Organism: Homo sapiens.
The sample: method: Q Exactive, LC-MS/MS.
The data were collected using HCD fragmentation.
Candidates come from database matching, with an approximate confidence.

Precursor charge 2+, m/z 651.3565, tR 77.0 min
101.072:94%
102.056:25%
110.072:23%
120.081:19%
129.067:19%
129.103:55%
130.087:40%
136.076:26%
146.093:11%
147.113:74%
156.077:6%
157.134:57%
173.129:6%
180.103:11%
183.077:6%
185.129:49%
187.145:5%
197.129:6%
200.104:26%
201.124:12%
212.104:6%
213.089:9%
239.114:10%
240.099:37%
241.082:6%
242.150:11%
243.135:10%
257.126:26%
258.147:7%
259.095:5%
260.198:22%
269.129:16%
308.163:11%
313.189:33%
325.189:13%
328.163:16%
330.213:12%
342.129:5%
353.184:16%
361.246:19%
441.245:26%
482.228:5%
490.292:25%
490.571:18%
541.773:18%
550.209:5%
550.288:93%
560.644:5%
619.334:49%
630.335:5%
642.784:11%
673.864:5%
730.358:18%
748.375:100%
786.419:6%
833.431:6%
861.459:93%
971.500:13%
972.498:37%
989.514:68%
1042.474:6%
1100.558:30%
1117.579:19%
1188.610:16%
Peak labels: 147.113 = y1; 260.198 = y2; 361.246 = y3; 490.292 = y4; 619.334 = y5; 748.375 = y6; 861.459 = y7; 989.514 = y8; 1117.579 = y9; 1188.610 = y10; 185.129 = b2; 313.189 = b3; 441.245 = b4; 129.103 = y1-H2O; 130.087 = y1-NH3; 730.358 = y6-H2O; 971.500 = y8-H2O; 972.498 = y8-NH3; 1100.558 = y9-NH3; 550.288 = y9-H2O++; 157.134 = a2; 200.104 = int. AQ; 241.082 = int. EE-H2O; 242.150 = int. QI; 243.135 = int. IE; 257.126 = int. QQ; 259.095 = int. EE; 328.163 = int. AQQ; 101.072 = immonium Q; 102.056 = immonium E
Hits:
1) LAQQIEEETIK: 99%
Chemical formula: C56H96N14O21
Theoretical neutral mass: 1300.6874 Da
Source protein: Probable ATP-dependent RNA helicase DDX23 (DDX23, Q9BUQ8)
Measured neutral mass: 1300.698 Da
Residues the ladder does not order: none